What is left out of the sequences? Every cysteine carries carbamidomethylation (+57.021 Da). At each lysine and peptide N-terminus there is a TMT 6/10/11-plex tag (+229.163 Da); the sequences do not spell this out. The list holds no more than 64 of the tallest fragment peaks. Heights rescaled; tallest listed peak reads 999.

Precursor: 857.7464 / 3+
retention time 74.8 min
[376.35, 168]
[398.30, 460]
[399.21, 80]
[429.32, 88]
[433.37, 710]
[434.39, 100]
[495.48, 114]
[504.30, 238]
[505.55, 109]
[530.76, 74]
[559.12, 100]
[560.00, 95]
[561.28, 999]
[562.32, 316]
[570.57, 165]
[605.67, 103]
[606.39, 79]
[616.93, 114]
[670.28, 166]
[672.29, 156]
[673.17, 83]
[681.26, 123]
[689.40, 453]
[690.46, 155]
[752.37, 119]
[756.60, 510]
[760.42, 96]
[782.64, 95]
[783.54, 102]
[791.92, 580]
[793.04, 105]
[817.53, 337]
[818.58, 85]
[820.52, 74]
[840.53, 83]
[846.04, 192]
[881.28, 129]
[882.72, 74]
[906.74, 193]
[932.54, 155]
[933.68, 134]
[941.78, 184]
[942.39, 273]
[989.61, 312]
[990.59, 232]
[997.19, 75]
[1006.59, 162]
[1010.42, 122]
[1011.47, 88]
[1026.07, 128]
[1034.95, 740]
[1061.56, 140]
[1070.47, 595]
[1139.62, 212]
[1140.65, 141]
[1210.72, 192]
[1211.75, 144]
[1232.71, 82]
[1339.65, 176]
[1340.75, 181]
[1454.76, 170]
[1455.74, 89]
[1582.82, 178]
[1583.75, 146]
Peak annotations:
y1	376.35
b2	398.30
b2 iso1	399.21
y2	433.37
y2 iso1	434.39
y9 2+ or b3	495.48
y3	504.30
y10 2+	530.76
y4	561.28
y4 iso1	562.32
y12 2+	616.93
b11 2+	670.28
y13 2+ or b5	681.26
y5	689.40
y5 iso1	690.46
b6	752.37
b13 2+	756.60
y6	760.42
b14 2+	791.92
y7	817.53
y7 iso1	818.58
b15 2+	820.52
y16 2+	846.04
b17 2+	906.74
y8	932.54
y9	989.61
y9 iso1	990.59
b19-H2O 2+	997.19
y19 2+ or b8	1010.42
b20 2+	1034.95
b9	1139.62
b9 iso1	1140.65
b10	1210.72
b10 iso1	1211.75
y12	1232.71
b11	1339.65
b11 iso1	1340.75
b12	1454.76
b12 iso1	1455.74
b14	1582.82
b14 iso1	1583.75
Sequence: PAPGEAEEEAEDGAGDGAQGAGK
Match probability: 0.99
Theoretical neutral mass: 2570.2138 Da | Precursor mass error: +1.4 ppm | Bond coverage: 17 of 22 | From protein: U3 small nucleolar RNA-associated protein 25 (PAPYR_2602, A0ABQ8UPP0) | Taxon: Paratrimastix pyriformis | Measured neutral mass: 2570.217 Da | Residues the ladder does not order: P1-A2, P3-A6

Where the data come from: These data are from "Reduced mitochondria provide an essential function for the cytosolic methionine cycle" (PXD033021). Sample species: Paratrimastix pyriformis. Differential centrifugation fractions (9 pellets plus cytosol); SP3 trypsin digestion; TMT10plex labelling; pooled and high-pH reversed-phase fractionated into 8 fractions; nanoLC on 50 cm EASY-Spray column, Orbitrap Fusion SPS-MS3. Experimental condition: material: cells; tmt channels: differential centrifugation subcellular fractions (LOPIT). Cleaved with trypsin. Fragmentation by CID; spectra measured on Orbitrap Fusion. Fragment tolerance: 0.5 m/z.